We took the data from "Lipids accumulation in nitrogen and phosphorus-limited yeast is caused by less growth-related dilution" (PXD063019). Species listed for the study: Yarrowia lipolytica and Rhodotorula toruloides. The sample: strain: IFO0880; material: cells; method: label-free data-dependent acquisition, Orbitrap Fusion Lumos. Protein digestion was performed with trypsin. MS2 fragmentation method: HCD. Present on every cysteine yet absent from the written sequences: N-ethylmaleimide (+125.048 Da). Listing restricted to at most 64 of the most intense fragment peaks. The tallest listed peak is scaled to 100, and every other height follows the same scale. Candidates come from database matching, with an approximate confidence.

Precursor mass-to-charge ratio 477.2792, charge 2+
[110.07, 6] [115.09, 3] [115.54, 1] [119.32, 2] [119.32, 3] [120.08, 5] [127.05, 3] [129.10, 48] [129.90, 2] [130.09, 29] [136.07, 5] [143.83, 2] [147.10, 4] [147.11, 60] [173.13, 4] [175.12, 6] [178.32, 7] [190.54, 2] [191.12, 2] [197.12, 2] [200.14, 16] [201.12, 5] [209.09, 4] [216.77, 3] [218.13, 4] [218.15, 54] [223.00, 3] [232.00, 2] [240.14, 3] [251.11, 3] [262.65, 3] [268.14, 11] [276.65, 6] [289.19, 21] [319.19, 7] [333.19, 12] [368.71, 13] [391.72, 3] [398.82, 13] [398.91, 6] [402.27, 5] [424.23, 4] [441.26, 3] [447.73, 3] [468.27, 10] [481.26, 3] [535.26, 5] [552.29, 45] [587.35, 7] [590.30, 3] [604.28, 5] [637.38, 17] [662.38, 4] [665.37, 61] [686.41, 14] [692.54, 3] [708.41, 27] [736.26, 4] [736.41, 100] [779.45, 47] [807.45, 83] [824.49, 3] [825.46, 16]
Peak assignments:
147.11 y1
218.15 y2
289.19 y3
402.27 y4
587.35 y6
686.41 y7
268.14 b2
424.23 b4
552.29 b5
276.65 b5 2+
665.37 b6
333.19 b6 2+
736.41 b7
368.71 b7 2+
807.45 b8
129.10 y1-H2O
130.09 y1-NH3
200.14 y2-H2O
201.12 y2-NH3
251.11 b2-NH3
535.26 b5-NH3
240.14 a2
637.38 a6
708.41 a7
779.45 a8
468.27 parent-H2O 2+
441.26 internal RVGQ
Match: (pyro)-QRVGQLAAK
Estimated confidence: 0.99
Precursor error: -1.6 ppm
Intensity explained: 82%
Backbone bonds with an ion: 7 of 8
Measured neutral mass: 952.544 Da